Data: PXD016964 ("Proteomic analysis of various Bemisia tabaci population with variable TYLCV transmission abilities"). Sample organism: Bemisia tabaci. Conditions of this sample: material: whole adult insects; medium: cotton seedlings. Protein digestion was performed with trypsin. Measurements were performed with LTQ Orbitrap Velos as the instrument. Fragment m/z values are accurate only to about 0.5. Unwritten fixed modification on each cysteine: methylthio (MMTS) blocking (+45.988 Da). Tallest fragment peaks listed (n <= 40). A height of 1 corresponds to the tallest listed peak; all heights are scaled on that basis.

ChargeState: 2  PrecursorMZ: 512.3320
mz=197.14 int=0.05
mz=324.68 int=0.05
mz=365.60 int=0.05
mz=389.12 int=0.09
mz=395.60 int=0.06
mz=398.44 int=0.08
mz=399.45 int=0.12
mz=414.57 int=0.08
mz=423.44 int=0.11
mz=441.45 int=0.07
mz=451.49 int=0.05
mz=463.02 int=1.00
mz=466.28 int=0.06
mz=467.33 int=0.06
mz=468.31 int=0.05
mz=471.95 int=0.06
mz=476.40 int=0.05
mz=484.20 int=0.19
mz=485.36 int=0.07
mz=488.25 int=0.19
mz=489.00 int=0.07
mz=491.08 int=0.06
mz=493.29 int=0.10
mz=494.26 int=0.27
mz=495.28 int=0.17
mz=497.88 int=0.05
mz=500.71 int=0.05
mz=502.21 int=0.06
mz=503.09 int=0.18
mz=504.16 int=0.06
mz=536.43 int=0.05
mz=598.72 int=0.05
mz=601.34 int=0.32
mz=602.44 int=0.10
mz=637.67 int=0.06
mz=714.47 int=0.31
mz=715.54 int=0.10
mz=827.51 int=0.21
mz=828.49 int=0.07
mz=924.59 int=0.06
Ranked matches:
1. VPILLEAIR (99%)
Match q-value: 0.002; Protein: 3-hydroxyacyl-CoA dehydrogenase (BEMITA_LOCUS1537, A0A9P0C818); Termini: one end was not made by the enzyme
Fragment ions: [(197.14, "b2"), (414.57, "y7^2"), (423.44, "b4"), (463.02, "y8^2"), (488.25, "y4"), (503.09, "precursor-H2O^2"), (536.43, "b5"), (601.34, "y5"), (602.44, "y5 iso1"), (714.47, "y6"), (715.54, "y6 iso1"), (827.51, "y7"), (828.49, "y7 iso1"), (924.59, "y8")]